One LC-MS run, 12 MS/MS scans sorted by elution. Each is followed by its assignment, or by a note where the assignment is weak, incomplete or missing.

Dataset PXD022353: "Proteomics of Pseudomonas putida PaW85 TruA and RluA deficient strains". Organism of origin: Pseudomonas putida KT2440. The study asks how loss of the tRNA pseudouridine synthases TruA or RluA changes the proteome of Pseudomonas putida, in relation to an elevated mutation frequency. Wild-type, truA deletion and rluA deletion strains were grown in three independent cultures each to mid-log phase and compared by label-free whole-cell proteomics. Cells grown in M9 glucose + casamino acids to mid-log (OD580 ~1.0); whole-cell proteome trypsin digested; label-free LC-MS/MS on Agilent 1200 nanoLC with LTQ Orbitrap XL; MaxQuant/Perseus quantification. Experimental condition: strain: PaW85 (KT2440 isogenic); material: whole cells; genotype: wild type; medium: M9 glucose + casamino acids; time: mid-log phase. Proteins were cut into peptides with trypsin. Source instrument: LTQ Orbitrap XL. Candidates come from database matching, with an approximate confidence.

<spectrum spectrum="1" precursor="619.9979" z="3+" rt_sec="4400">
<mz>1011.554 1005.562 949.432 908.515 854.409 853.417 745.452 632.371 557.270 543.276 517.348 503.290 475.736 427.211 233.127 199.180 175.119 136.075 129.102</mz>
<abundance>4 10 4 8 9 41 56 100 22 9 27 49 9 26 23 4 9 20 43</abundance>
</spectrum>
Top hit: SKGHSLQDPYLN[Deamidated]TLRK
Match confidence: very likely
Close rivals: none in contention
Formula: C81H132N24O26; Calculated monoisotopic mass: 1856.9745 Da; Mass error: -1.4 ppm; Cleavages seen: 5 of 15; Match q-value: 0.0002; Protein match: RNA-binding protein Hfq (hfq, Q88DD3); Position in protein: 2-17
Annotated peaks: y4 517.348, y5 +N[Deamidated] 632.371, y6 +L 745.452, y7 +Y 908.515, y8 +P 1005.562, y8++ 503.290, b8 853.417, b8++ 427.211, b9++ +P 475.736, b10++ +Y 557.270, y1-H2O 129.102, Imm-Y 136.075

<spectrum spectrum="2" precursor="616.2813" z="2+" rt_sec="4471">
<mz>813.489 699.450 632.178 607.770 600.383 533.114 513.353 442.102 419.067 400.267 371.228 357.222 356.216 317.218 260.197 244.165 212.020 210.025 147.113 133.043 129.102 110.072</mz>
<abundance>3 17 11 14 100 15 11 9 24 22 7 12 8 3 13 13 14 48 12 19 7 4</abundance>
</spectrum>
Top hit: C[Pyro-carbamidomethyl]DC[Carbamidomethyl]NVSIRPK
Match confidence: likely
Close rivals: none in contention
Annotated peaks: y1 +K 147.113, y2 +P 244.165, y3 +R 400.267, y4 +I 513.353, y5 +S 600.383, y6 +V 699.450, y7 +N 813.489, b3 +C[Pyro-carbamidomethyl]DC[Carbamidomethyl] 419.067, b4 +N 533.114, b5 +V 632.178, y1-H2O 129.102, prec-NH3++ 607.770, internal-SIR 357.222, Imm-C(cam) 133.043

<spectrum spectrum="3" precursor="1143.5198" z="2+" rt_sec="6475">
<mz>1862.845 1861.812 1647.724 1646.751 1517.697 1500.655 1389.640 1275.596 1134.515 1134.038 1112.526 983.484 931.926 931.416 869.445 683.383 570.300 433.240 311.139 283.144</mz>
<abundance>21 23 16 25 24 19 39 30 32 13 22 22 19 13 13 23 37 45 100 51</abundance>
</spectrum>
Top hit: FYISQEQNYENGELHGTQK via the M+1 peak
Match confidence: likely
Close rivals: FYISQ[Deamidated]EQNYENGELHGTQK, long shot
Protein match: Uncharacterized protein (PP_3699, Q88GM2); Position in protein: 293-311
Annotated peaks for the leading candidate: y4 433.240, y5 +H 570.300, y6 +L 683.383, y8 +GE 869.445, y9 +N 983.484, y10 +E 1112.526, y11 +Y 1275.596, y12 +N 1389.640, y13 +Q 1517.697, y14 +E 1646.751, y16 +SQ 1861.812, y16++ 931.416, b2 +FY 311.139, y13-NH3 1500.655, a2 283.144, prec-NH3++ 1134.515

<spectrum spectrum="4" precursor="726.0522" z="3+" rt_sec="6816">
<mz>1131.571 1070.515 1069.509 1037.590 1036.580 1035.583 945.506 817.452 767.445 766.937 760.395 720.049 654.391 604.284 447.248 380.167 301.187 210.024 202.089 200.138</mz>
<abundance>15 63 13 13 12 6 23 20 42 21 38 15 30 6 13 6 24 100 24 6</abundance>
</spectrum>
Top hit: RLAEIAYQVNEKTENIGAR via the M+1 peak
Match confidence: very likely
Close rivals: none in contention
Formula: C93H155N29O31; Calculated monoisotopic mass: 2174.1444 Da; Cleavages seen: 5 of 18; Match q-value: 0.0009; Protein match: ATP-dependent protease ATPase subunit HslU (hslU, Q88D27); Position in protein: 375-393
Annotated peaks: y7 760.395, y10 +NEK 1131.571, b6 654.391, b7 +Y 817.452, b8 +Q 945.506, prec-NH3+++ 720.049

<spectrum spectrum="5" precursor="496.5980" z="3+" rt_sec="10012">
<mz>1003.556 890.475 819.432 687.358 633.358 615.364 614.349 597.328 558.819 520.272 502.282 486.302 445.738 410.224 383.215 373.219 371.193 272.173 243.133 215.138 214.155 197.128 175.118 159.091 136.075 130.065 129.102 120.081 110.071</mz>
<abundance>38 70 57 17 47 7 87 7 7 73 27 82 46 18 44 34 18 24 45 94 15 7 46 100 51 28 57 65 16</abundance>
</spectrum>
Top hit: DKWGISWQITPR via the M+1 peak
Match confidence: likely
Close rivals: DQLAVFDNVITPR, long shot; DKWGLSWQITPR via the M+1 peak, long shot
Annotated peaks for the leading candidate: y1 +R 175.118, y2 +P 272.173, y3 +T 373.219, y4 +I 486.302, b6 687.358, y5-NH3 597.328, Imm-W 159.091

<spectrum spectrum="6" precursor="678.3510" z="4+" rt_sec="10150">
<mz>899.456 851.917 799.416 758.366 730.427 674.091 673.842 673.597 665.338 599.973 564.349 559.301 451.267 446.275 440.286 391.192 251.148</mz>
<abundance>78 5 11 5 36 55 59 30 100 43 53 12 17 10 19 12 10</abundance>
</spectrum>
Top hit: QWFSLHLPGKADPDLSRAEDASLR via the M+1 peak
Match confidence: toss-up
Close rivals: none in contention
Annotated peaks: y4 446.275, y10++ 559.301, y12++ +PD 665.338, y14++ +AD 758.366, y17++ +PGK 899.456, y17+++ 599.973, b6-H2O++ 391.192, prec-H2O++++ 673.597, prec-NH3++++ 673.842, internal-LH 251.148, internal-SLHL 451.267, prec-NH3++++ 13C 674.091

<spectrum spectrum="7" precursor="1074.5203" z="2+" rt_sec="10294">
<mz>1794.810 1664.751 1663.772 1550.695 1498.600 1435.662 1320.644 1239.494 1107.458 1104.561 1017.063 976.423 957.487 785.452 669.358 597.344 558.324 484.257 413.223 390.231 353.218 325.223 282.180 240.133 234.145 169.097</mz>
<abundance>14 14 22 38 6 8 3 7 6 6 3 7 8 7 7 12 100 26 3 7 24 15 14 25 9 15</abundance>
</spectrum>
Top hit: APALMIDDDTFGDVQPAGVSK via the M+1 peak
Match confidence: near certain
Close rivals: none in contention
Formula: C93H147N23O33S; Calculated monoisotopic mass: 2146.0252 Da; Cleavages seen: 13 of 20; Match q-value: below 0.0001; Protein match: NADH-quinone oxidoreductase subunit E (nuoE, Q88FH4); Position in protein: 139-159
Annotated peaks: y2 +SK 234.145, y4 +GV 390.231, y6 +PA 558.324, y8 +VQ 785.452, y10 +GD 957.487, y11 +F 1104.561, y13 +DT 1320.644, y14 +D 1435.662, y15 +D 1550.695, y16 +I 1663.772, y17 +M 1794.810, b2 +AP 169.097, b3 +A 240.133, b4 +L 353.218, b5 +M 484.257, b6 +I 597.344, y7-NH3 669.358, a4 325.223, internal-PAL 282.180, internal-PALM 413.223

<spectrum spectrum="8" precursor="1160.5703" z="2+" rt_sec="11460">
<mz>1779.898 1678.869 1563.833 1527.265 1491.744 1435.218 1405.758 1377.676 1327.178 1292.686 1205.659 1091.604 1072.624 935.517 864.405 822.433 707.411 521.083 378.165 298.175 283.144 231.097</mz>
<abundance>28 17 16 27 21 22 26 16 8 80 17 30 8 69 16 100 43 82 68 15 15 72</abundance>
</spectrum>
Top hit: TEFYTDGTLSNGVLN[Deamidated]GNLYLK
Match confidence: near certain
Close rivals: none in contention
Formula: C104H158N24O36; Calculated monoisotopic mass: 2319.1271 Da; Mass error: -0.4 ppm; Cleavages seen: 12 of 20; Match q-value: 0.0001; Protein match: D-alanyl-D-alanine carboxypeptidase (dacB, Q88L37); Position in protein: 81-101
Annotated peaks: y6 707.411, y7 +N[Deamidated] 822.433, y8 +L 935.517, y10 +GV 1091.604, y11 +N 1205.659, y12 +S 1292.686, y13 +L 1405.758, y15 +GT 1563.833, y16 +D 1678.869, y17 +T 1779.898, b2 +TE 231.097, b3 +F 378.165

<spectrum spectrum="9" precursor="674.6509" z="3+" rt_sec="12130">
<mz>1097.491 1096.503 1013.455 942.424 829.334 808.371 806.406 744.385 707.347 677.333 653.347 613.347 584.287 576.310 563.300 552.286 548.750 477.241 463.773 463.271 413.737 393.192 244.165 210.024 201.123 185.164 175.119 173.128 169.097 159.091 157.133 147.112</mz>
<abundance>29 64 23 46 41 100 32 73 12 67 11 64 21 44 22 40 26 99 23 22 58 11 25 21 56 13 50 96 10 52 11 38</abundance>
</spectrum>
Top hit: VTGDHMGMLATVMNGLAM[Oxidation]R via the M+1 peak
Match confidence: near certain
Close rivals: none in contention
Formula: C82H141N25O26S4; Calculated monoisotopic mass: 2019.9362 Da; Cleavages seen: 9 of 18; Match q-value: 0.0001; Protein match: Uridylate kinase (pyrH, Q88MH8); Position in protein: 77-95
Annotated peaks: y1 +R 175.119, y3 +AM[Oxidation] 393.192, y5 +GL 563.300, y6 +N 677.333, y7 +M 808.371, b2 +VT 201.123, b8 829.334, b9 +L 942.424, b10 +A 1013.455, y6-CH4SO 613.347, y7-CH4SO 744.385, b11-H2O 1096.503, b11-H2O++ 548.750, a2 173.128

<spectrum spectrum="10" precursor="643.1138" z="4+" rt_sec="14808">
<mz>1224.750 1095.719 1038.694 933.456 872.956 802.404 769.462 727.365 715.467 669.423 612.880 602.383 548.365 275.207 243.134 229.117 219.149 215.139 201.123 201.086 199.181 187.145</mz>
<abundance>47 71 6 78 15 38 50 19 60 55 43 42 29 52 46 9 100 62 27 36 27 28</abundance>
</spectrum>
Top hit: FVNKPDTMVAELEGPLLLLVDKK
Match confidence: very likely
Close rivals: none in contention
Formula: C118H197N27O34S; Calculated monoisotopic mass: 2568.4237 Da; Mass error: +0.9 ppm; Cleavages seen: 10 of 22; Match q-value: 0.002; Protein match: Chaperonin GroEL (groEL, Q88N55); Position in protein: 204-226
Annotated peaks: y2 +KK 275.207, y5 +LVD 602.383, y6 +L 715.467, y9 +PLL 1038.694, y10 +G 1095.719, y10++ 548.365, y11 +E 1224.750, y11++ 612.880, y12++ +L 669.423, y14++ +AE 769.462, b7 802.404, b8 +M 933.456, a2 219.149, internal-AE 201.086, internal-EL-CO 215.139, internal-EL 243.134

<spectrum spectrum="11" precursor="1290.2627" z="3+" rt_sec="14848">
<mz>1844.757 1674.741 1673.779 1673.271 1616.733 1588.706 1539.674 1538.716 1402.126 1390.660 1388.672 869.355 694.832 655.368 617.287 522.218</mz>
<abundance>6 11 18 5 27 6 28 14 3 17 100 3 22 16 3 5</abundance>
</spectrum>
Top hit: TDSFALGVC[Carbamidomethyl]NGC[Carbamidomethyl]QMMSNLHELIPGTEYWPHFVR via the M+2 peak
Match confidence: toss-up
Close rivals: none in contention
Annotated peaks: y5 655.368, y11 1388.672, y27++ 1616.733, y28++ +L 1673.271, b5 522.218, b6-H2O 617.287, y28++ 13C 1673.779

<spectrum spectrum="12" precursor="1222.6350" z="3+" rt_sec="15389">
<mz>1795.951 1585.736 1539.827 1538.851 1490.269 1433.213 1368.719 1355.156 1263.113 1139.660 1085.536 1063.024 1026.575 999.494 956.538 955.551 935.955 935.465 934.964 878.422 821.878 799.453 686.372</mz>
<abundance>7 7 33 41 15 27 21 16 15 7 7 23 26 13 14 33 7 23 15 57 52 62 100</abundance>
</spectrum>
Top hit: HLEQQHQALANDEQLLQQGLN[Deamidated]DLAGVLPEEALK via the M+2 peak
Match confidence: toss-up
Close rivals: HLEQQHQALANDEQLLQQGLNDLAGVLPEEALK via the M+3 peak, long shot; HLEQQHQALANDEQLLQ[Deamidated]QGLNDLAGVLPEEALK via the M+2 peak, long shot
Protein match: Nuclease SbcCD subunit C (sbcC, Q88LB1); Position in protein: 751-783
Annotated peaks for the leading candidate: y6 686.372, y7 +L 799.453, y9 +GV 955.551, y10 +A 1026.575, y11 +L 1139.660, y15 1539.827, y17 +QQ 1795.951, b9 1085.536, b14++ 821.878, b15++ +L 878.422, b16++ +L 934.964, b18++ +QQ 1063.024, b22++ 1263.113, b24++ +LA 1355.156, b26++ +GV 1433.213, b16++ 13C 935.465